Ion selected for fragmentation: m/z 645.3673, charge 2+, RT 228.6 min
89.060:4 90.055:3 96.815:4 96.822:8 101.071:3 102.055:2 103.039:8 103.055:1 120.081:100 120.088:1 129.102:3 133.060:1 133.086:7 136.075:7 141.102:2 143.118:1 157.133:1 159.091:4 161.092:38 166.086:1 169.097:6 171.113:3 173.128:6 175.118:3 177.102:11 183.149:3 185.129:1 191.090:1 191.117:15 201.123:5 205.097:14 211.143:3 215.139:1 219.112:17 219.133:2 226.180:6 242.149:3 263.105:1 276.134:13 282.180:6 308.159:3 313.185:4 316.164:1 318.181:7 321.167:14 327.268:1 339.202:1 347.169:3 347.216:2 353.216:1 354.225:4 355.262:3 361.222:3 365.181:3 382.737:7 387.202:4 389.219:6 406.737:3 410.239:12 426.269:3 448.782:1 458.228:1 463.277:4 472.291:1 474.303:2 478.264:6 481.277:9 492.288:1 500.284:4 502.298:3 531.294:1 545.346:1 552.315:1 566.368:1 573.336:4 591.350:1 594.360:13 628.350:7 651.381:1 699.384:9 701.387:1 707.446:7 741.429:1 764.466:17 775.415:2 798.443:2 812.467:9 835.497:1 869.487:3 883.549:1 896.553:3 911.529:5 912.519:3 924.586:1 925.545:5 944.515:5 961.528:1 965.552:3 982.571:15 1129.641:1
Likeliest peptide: FAPALQALLGFAA
Assignment confidence: 99%
Other candidates: -
PTMs: none | Chemical formula: C63H96N14O15 | Mass error: +1.6 ppm | Intensity explained: 65% | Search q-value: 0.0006 | Precursor neutral mass: 1288.720 Da | Order taken from the database: F1-A2
Identified fragments: 90.055 [y1], 161.092 [y2], 308.159 [y3], 365.181 [y4], 478.264 [y5], 591.350 [y6], 219.112 [b2], 316.164 [b3], 387.202 [b4], 500.284 [b5], 628.350 [b6], 699.384 [b7], 812.467 [b8], 925.545 [b9], 982.571 [b10], 1129.641 [b11], 347.169 [y4-18], 965.552 [b10-17], 191.117 [a2], 472.291 [a5], 141.102 [internal AP-28], 143.118 [internal LG-28], 157.133 [internal AL-28], 169.097 [internal AP], 171.113 [internal LG], 177.102 [internal GF-28], 185.129 [internal AL], 205.097 [internal GF], 242.149 [internal LQ], 276.134 [internal GFA], 282.180 [internal PAL], 313.185 [internal ALQ], 318.181 [internal LGF], 353.216 [internal APAL], 389.219 [internal LGFA], 410.239 [internal PALQ], 426.269 [internal LQAL], 481.277 [internal PALQA], 594.360 [internal PALQAL], 101.071 [imm(Q)], 120.081 [imm(F)]

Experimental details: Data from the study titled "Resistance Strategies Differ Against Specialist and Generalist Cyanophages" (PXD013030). The sample: organism: Synechococcus; treatment: uninfected. Peptides were generated by digestion with trypsin. The instrument in this experiment was Q Exactive; ions were fragmented by HCD.